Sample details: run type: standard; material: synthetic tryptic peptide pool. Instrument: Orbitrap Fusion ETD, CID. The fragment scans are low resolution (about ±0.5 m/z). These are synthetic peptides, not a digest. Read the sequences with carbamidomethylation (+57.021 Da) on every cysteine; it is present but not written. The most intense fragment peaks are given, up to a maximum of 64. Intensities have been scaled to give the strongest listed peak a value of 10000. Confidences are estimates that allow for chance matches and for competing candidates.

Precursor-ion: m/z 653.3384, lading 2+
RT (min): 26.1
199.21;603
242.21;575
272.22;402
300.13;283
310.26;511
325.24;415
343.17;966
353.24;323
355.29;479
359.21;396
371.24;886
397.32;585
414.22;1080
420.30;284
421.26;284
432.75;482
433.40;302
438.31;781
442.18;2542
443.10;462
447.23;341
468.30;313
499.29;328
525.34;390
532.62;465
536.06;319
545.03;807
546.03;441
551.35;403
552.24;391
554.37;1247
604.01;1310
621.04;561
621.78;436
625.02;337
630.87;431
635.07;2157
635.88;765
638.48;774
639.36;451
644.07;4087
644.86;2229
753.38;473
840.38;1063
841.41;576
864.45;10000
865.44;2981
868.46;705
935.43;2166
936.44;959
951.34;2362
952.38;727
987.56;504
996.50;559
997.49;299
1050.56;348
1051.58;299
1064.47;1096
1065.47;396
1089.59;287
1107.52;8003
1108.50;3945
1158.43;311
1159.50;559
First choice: VVGDAPESIQYK [confident]
Calculated monoisotopic mass: 1304.6612 Da
Precursor error: +0.8 ppm
Share of listed intensity explained: 70%
Backbone bonds with an ion: 10 of 11
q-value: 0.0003
Observed mass: 1304.662 Da
Peptide ends: one end was not made by the enzyme
Residues whose order the peaks leave open: P6-E7
Annotated peaks:
199.21;603 [b2]
242.21;575 [none]
272.22;402 [none]
300.13;283 [none]
310.26;511 [y2]
325.24;415 [none]
343.17;966 [a4]
353.24;323 [b4-H2O]
355.29;479 [none]
359.21;396 [none]
371.24;886 [b4]
397.32;585 [none]
414.22;1080 [a5]
420.30;284 [y3-H2O]
421.26;284 [y3-NH3]
432.75;482 [y7^2]
433.40;302 [none]
438.31;781 [y3]
442.18;2542 [b5]
443.10;462 [b5+i]
447.23;341 [none]
468.30;313 [y8^2]
499.29;328 [none]
525.34;390 [none]
532.62;465 [none]
536.06;319 [none]
545.03;807 [none]
546.03;441 [none]
551.35;403 [y4]
552.24;391 [none]
554.37;1247 [y10^2]
604.01;1310 [y11^2]
621.04;561 [none]
621.78;436 [none]
625.02;337 [none]
630.87;431 [none]
635.07;2157 [none]
635.88;765 [none]
638.48;774 [y5]
639.36;451 [none]
644.07;4087 [prec-H2O^2]
644.86;2229 [none]
753.38;473 [none]
840.38;1063 [a9]
841.41;576 [none]
864.45;10000 [y7]
865.44;2981 [y7+i]
868.46;705 [b9]
935.43;2166 [y8]
936.44;959 [y8+i]
951.34;2362 [none]
952.38;727 [none]
987.56;504 [none]
996.50;559 [b10]
997.49;299 [b10+i]
1050.56;348 [y9]
1051.58;299 [none]
1064.47;1096 [none]
1065.47;396 [none]
1089.59;287 [y10-H2O]
1107.52;8003 [y10]
1108.50;3945 [y10+i]
1158.43;311 [none]
1159.50;559 [b11]